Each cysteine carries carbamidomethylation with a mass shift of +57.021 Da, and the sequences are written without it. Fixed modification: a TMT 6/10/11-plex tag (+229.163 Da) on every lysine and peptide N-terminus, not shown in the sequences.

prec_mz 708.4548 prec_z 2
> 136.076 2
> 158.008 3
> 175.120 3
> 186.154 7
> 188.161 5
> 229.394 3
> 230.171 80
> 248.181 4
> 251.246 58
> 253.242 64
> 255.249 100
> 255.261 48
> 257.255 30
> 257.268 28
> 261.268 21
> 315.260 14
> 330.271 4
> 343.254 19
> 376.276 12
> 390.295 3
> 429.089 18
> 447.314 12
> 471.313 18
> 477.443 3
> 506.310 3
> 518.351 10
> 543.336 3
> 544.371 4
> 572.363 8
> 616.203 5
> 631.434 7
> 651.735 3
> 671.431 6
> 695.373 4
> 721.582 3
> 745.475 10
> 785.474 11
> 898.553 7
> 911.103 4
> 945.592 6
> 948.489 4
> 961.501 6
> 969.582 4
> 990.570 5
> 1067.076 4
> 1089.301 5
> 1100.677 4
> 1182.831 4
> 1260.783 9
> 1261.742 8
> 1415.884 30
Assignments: 376.28 (y1 +K); 447.31 (y2 +A); 518.35 (y3 +A); 631.43 (y4 +L); 745.48 (y5 +N); 945.59 (y7 +TV); 343.25 (b1 +L); 471.31 (b2 +Q); 572.36 (b3 +T); 671.43 (b4 +V); 785.47 (b5 +N); 898.55 (b6 +L); 969.58 (b7 +A); 315.26 (a1); 544.37 (a3); 230.17 (cleaved tag)
Putative peptide: LQTVNLAAK
Match probability: 99%
Calculated monoisotopic mass: 1414.8913 Da
Error: +2.6 ppm
Explained intensity: 31%
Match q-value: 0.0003
Taxon: Cyprinodon variegatus

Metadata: The sample was obtained from Cyprinodon variegatus. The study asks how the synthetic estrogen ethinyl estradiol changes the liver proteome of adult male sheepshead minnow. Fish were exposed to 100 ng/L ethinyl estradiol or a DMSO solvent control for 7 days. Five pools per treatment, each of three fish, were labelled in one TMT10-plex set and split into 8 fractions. Sample conditions: run type: fraction series; material: liver; sex: male; TMT mix: 5 ethinyl estradiol 100 ng/L pools and 5 solvent control (DMSO) pools; time: 7 days exposure. enzyme=trypsin. Measured on LTQ Orbitrap Elite.